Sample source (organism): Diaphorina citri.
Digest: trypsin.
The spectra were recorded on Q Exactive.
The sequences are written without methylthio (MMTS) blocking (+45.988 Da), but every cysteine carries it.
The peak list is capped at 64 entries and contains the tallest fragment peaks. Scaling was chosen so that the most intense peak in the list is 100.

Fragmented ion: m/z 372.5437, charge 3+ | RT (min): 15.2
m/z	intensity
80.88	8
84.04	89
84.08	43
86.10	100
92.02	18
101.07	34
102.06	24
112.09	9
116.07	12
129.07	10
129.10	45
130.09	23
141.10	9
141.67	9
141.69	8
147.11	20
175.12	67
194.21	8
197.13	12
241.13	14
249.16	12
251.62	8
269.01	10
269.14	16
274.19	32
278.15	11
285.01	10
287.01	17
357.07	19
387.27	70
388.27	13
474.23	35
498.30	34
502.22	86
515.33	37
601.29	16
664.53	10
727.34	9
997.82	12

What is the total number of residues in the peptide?
Peptide length = 9 residues.

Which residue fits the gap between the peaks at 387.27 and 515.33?
A difference of 128.06 is observed; it matches glutamine (Q), residue mass 128.06.

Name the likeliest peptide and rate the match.
TRDEVQIVR (0.99)

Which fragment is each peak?
175.12 -> y1+, 274.19 -> y2+, 387.27 -> y3+, 515.33 -> y4+, 502.22 -> b4+, 251.62 -> b4++, 601.29 -> b5+, 498.30 -> y4-NH3+, 241.13 -> b2-NH3+, 474.23 -> a4+, 84.04 -> E-H2O immonium, 86.10 -> L/I immonium, 101.07 -> Q immonium, 102.06 -> E immonium, 112.09 -> R-NH3 immonium

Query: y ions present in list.
y1, y2, y3 and y4.

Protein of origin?
Probable pyruvate dehydrogenase E1 component subunit alpha, mitochondrial (LOC103511856, A0A3Q0IYK2), residues 161 to 169.

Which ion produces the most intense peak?
m/z 86.10 is L/I immonium: the immonium ion of leucine or isoleucine.